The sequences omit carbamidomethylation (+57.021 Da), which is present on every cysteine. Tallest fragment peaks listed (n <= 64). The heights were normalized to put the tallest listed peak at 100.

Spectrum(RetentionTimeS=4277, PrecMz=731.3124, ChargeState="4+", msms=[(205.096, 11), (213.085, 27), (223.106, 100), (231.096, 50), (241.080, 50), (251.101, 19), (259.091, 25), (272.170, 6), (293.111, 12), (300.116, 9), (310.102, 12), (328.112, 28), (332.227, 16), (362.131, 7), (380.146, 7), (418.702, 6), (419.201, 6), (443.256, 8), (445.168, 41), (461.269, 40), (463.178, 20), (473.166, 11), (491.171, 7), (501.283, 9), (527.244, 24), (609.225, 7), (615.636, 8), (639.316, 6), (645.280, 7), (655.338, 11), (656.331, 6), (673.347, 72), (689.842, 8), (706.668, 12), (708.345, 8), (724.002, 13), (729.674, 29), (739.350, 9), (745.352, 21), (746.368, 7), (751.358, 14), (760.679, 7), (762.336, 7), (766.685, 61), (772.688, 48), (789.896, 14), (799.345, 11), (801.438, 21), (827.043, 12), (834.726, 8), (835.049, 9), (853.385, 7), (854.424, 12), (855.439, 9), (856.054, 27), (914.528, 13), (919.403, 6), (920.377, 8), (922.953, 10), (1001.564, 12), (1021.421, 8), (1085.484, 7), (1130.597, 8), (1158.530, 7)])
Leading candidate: EESYES(ph)SGEHESLTM(ox)ESLKPDEGKK
How sure: 0.50
Also possible: EESYESS(ph)GEHESLTM(ox)ESLKPDEGKK (confidence 0.40); EES(ph)YESSGEHESLTM(ox)ESLKPDEGKK (confidence 0.05)
The site of the modification is ambiguous.
From protein: Microtubule-associated protein 2 (Map2, P15146)
Position in protein: 1135-1159
Observed mass: 2921.220 Da
Matched peaks for the leading candidate: 213.085 internal-PD, 223.106 internal-SY-CO, 231.096 a2, 241.080 b2-H2O, 251.101 internal-SY, 259.091 b2, 293.111 internal-YE, 328.112 b3-H2O, 332.227 y3, 362.131 internal-ESY-H2O, 380.146 internal-ESY, 443.256 y4-H2O, 461.269 y4, 491.171 b4-H2O, 501.283 y9^2, 527.244 internal-PDEGK, 615.636 y16^3, 639.316 y11^2, 655.338 y6-H2O, 656.331 y6-NH3, 673.347 y6, 689.842 y12^2, 706.668 y19^3, 762.336 y20^3, 789.896 y14^2, 801.438 y7, 854.424 y15^2, 914.528 y8, 922.953 y16^2, 1001.564 y9, 1130.597 y10, 1158.530 y21-H3PO4^2

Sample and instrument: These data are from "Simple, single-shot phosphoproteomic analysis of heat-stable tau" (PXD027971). Species in the dataset: Macaca mulatta and Rattus norvegicus. The digest was prepared with trypsin. Run on Q Exactive.